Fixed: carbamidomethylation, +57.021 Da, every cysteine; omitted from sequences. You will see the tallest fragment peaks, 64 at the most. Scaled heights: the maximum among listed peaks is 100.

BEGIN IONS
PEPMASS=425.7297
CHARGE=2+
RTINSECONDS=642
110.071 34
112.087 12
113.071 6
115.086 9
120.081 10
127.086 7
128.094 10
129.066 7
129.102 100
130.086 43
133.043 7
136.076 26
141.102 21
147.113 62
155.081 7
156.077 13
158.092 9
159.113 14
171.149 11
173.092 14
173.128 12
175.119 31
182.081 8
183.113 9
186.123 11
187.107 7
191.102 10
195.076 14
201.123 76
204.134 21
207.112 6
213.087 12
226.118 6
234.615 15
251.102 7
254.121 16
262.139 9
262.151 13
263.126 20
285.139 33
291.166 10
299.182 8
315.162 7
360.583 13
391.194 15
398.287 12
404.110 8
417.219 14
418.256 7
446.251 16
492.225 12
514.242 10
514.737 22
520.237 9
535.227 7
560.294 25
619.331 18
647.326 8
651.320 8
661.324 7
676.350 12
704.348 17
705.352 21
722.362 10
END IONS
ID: RAAFNSGK [firm]
Chemical formula: C36H59N13O11 | Theoretical neutral mass: 849.4457 Da | Backbone bonds with an ion: 5 of 7 | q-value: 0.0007 | Cleavage: one end was not made by the enzyme | Order taken from the database: R1-A3
Marked peaks:
147.113: y1
204.134: y2
291.166: y3
299.182: b3
446.251: b4
560.294: b5
647.326: b6
704.348: b7
129.102: y1-H2O
130.086: y1-NH3
186.123: y2-H2O
187.107: y2-NH3
315.162: b6-H2O++
418.256: a4
619.331: a6
676.350: a7
417.219: precursor-NH3++
112.087: immonium R-NH3
120.081: immonium F

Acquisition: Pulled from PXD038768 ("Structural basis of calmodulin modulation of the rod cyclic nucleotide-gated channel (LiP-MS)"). The material is from Bos taurus. Sample details: material: rod outer segment membranes. Protease used: trypsin. These are HCD spectra acquired on Orbitrap Exploris 480.